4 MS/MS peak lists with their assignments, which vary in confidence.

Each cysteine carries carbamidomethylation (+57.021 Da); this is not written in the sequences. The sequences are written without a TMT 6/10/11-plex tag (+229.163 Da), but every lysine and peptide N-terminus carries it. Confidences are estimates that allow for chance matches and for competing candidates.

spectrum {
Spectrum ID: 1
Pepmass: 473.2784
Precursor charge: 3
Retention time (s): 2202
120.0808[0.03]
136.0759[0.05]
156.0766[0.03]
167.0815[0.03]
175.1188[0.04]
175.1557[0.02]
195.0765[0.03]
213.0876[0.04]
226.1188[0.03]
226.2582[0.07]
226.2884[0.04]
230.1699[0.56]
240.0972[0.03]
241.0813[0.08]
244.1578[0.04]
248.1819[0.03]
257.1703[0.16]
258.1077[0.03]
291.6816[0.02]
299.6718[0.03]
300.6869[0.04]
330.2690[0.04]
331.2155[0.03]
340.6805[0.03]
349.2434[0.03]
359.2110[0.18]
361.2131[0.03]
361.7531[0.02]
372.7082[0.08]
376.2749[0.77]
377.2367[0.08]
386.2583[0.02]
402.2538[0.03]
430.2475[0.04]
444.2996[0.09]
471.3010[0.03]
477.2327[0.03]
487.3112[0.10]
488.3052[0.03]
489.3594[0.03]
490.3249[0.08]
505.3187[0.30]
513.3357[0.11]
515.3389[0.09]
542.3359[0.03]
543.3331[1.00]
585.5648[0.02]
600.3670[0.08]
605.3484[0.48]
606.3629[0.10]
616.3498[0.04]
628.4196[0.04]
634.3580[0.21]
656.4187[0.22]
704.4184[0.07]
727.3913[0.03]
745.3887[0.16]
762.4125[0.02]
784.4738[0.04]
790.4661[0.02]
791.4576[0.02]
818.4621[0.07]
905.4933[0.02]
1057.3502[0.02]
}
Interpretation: FLDVNSHK, 0.99
Error: +0.2 ppm | Bonds covered: 7 of 7 | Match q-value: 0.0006 | Measured neutral mass: 1416.813 Da
Assignments: 376.27 = y1, 513.34 = y2, 257.17 = y2++, 600.37 = y3, 300.69 = y3++, 377.24 = b1, 490.32 = b2, 605.35 = b3, 704.42 = b4, 818.46 = b5, 905.49 = b6, 291.68 = y3-H2O++, 349.24 = a1, 790.47 = a5, 120.08 = immonium F, 230.17 = tag ion

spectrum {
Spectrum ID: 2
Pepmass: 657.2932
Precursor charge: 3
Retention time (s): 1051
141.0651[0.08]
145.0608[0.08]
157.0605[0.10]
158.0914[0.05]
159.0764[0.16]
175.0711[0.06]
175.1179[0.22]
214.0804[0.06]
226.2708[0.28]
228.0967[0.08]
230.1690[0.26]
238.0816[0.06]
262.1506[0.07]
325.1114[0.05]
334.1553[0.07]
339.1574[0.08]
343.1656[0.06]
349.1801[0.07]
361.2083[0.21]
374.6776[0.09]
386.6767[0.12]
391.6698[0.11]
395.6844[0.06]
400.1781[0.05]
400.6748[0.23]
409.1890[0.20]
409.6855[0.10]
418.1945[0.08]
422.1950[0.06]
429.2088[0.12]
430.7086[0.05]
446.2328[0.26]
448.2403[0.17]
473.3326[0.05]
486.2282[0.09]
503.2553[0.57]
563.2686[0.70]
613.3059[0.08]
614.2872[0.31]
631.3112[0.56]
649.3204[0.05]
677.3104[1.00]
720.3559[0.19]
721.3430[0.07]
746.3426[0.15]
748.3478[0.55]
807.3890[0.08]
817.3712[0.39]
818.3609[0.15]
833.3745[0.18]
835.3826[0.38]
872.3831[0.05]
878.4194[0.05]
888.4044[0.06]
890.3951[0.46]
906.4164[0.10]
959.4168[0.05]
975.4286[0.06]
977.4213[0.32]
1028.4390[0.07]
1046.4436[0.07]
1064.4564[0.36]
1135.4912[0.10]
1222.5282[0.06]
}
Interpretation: MSDNASASSGSDQGPSSR, 0.99
Error: -3.5 ppm | Bonds covered: 17 of 17 | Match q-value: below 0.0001 | Measured neutral mass: 1968.858 Da
Assignments: 175.12 = y1, 262.15 = y2, 349.18 = y3, 446.23 = y4, 503.26 = y5, 631.31 = y6, 746.34 = y7, 833.37 = y8, 890.40 = y9, 977.42 = y10, 1064.46 = y11, 1135.49 = y12, 1222.53 = y13, 361.21 = b1, 448.24 = b2, 563.27 = b3, 677.31 = b4, 748.35 = b5, 835.38 = b6, 906.42 = b7, 158.09 = y1-NH3, 429.21 = y4-NH3, 486.23 = y5-NH3, 613.31 = y6-H2O, 614.29 = y6-NH3, 872.38 = y9-H2O, 959.42 = y10-H2O, 1046.44 = y11-H2O, 817.37 = b6-H2O, 818.36 = b6-NH3, 888.40 = b7-H2O, 975.43 = b8-H2O, 720.36 = a5, 807.39 = a6, 878.42 = a7, 141.07 = int. AS-H2O, 145.06 = int. SG, 157.06 = int. SS-H2O, 159.08 = int. AS, 175.07 = int. SS, 230.17 = tag ion

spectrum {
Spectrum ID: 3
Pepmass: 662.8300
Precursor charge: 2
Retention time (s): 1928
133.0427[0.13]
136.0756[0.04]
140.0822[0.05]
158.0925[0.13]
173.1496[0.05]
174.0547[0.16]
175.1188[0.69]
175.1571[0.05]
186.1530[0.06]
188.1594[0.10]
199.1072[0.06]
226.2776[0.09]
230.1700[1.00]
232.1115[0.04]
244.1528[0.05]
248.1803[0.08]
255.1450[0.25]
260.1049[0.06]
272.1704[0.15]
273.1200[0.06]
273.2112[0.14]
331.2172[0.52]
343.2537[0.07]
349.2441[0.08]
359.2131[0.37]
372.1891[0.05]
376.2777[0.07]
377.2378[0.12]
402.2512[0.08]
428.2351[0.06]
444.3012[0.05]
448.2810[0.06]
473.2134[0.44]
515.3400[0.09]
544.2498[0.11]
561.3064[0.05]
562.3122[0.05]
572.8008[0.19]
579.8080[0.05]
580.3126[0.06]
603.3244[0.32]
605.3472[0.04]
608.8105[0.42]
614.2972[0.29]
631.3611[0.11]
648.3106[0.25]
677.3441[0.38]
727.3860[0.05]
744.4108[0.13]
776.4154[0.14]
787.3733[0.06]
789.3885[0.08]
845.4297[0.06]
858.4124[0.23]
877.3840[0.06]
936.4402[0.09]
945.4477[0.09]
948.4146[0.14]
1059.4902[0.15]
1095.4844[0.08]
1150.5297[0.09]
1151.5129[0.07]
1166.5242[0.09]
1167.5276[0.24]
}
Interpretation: FAGGDVCVDR, 0.99
Error: +0.8 ppm | Bonds covered: 7 of 9 | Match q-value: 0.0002 | Measured neutral mass: 1323.645 Da
Assignments: 175.12 = y1, 648.31 = y5, 877.38 = y8, 948.41 = y9, 377.24 = b1, 448.28 = b2, 562.31 = b4, 677.34 = b5, 776.42 = b6, 936.44 = b7, 1150.53 = b9, 158.09 = y1-NH3, 273.12 = y2-NH3, 372.19 = y3-NH3, 349.24 = a1, 133.04 = immonium C(cam), 230.17 = tag ion

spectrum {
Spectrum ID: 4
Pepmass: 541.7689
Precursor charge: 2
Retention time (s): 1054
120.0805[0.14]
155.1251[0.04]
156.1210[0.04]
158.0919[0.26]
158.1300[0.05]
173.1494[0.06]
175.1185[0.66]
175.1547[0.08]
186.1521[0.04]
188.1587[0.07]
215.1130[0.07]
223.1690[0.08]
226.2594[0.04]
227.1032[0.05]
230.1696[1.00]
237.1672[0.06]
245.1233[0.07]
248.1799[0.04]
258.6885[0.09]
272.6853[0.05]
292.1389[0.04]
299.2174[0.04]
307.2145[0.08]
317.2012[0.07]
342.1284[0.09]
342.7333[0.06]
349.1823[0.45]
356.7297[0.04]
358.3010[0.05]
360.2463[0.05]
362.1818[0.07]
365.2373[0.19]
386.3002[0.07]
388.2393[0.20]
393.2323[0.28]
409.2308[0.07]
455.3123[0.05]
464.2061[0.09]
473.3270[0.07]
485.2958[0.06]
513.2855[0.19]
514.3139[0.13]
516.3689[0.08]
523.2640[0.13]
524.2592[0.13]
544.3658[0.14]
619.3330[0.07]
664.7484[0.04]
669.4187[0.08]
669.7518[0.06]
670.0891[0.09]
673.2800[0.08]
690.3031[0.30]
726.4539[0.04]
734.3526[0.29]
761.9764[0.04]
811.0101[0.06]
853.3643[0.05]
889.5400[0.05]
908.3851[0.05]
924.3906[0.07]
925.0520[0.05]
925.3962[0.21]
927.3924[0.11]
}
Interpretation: YPEDSSR, 0.75; anything else, 0.25
Measured neutral mass: 1081.523 Da
Assignments: 175.12 = y1, 349.18 = y3, 464.21 = y4, 690.30 = y6, 393.23 = b1, 619.33 = b3, 734.35 = b4, 158.09 = y1-NH3, 245.12 = y2-NH3, 673.28 = y6-NH3, 365.24 = a1, 342.13 = int. PED, 230.17 = tag ion

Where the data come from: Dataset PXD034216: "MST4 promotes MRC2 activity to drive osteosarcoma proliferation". Sample source (organism): Homo sapiens. Recorded for this sample: strain: SaOS-2; material: osteosarcoma cells; tmt mix: MST4 overexpression and empty vector control, three replicates each. The digesting enzyme was trypsin. The measurements used Orbitrap Fusion as the mass spectrometer and HCD for fragmentation.